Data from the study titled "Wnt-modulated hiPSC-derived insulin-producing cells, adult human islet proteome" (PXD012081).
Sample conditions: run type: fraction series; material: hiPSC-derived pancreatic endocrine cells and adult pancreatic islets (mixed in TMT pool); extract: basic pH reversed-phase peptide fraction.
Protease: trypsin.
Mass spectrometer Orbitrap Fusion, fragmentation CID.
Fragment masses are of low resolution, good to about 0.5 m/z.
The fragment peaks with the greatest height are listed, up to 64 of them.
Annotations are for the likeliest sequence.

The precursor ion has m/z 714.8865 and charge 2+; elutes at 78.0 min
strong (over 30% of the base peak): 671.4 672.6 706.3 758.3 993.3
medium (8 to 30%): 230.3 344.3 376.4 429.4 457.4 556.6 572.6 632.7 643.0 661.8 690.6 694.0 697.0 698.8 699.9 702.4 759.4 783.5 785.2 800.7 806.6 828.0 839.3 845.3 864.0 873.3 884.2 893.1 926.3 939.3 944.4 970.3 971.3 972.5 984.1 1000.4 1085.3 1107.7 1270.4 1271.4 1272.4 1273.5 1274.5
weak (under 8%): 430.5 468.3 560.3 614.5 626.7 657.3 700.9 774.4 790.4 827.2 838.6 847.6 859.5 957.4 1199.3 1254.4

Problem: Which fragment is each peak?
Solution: 758.3 y_6, 873.3 y_7 +D, 972.5 y_8 +V, 344.3 b_1 +[+229.1629]-N, 457.4 b_2 +L, 556.6 b_3 +V, 944.4 b_7, 1107.7 b_8 +Y, 468.3 y_3-17, 429.4 a_2, 671.4 y_5 or b_4, 706.3 prec-18^2, 759.4 y_6 M+1

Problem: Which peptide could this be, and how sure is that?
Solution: [+229.1629]-NLVDSSVYFR
Confidence in the match: 0.99

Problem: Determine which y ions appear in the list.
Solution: y6, y7 and y8.

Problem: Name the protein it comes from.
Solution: BLOC-1-related complex subunit 8 (BORCS8, Q96FH0), residues 76 to 85.

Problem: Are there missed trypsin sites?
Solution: None.

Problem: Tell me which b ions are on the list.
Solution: b1, b2, b3, b7 and b8.